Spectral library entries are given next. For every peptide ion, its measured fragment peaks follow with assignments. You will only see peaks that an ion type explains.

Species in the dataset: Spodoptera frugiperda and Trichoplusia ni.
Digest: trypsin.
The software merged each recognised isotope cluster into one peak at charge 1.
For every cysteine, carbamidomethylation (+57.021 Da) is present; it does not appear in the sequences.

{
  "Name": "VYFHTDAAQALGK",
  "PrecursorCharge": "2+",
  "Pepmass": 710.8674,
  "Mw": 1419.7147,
  "peaks": [[110.0715, 95, "H immonium"], [120.0809, 29, "F immonium"], [129.1023, 61, "y1-H2O"], [130.0863, 27, "y1-NH3"], [136.0756, 88, "Y immonium"], [147.1127, 45, "y1"], [186.1233, 23, "y2-H2O"], [204.1341, 100, "y2"], [235.1439, 72, "a2"], [263.1388, 48, "b2"], [317.2179, 35, "y3"], [388.2554, 23, "y4"], [773.4178, 16, "y8"], [834.3778, 17, "b7"], [874.4625, 41, "y9"], [905.4146, 27, "b8"], [993.5120, 36, "y10-H2O"], [1011.5178, 19, "y10"], [1033.4731, 21, "b9"], [1104.5100, 16, "b10"], [1140.5785, 17, "y11-H2O"], [1158.5920, 15, "y11"]]
}
Estimated probability: 0.99

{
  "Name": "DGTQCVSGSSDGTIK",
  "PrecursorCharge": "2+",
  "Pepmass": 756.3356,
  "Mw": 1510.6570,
  "peaks": [[129.1025, 11, "y1-H2O"], [130.0864, 9, "y1-NH3"], [133.0431, 6, "C(cam) immonium"], [147.1130, 18, "y1"], [173.0560, 11, "b2"], [212.1032, 13, "internal TQ-H2O"], [230.1137, 12, "internal TQ"], [246.1087, 7, "a3"], [256.0931, 42, "b3-H2O"], [260.1970, 12, "y2"], [274.1027, 18, "b3"], [289.0970, 7, "internal QC"], [361.2447, 6, "y3"], [384.1514, 19, "b4-H2O"], [400.2587, 8, "y4-H2O"], [402.1620, 6, "b4"], [418.2663, 39, "y4"], [533.2945, 9, "y5"], [544.1807, 5, "b5-H2O"], [562.1895, 6, "b5"], [610.7820, 10, "y12-H2O^2"], [620.3267, 12, "y6"], [707.3582, 11, "y7"], [764.3791, 35, "y8"], [851.4112, 100, "y9"], [932.4656, 5, "y10-H2O"], [950.4802, 41, "y10"], [1093.4907, 5, "y11-NH3"], [1110.5107, 41, "y11"], [1221.5446, 9, "y12-NH3"]]
}
Estimated probability: 0.99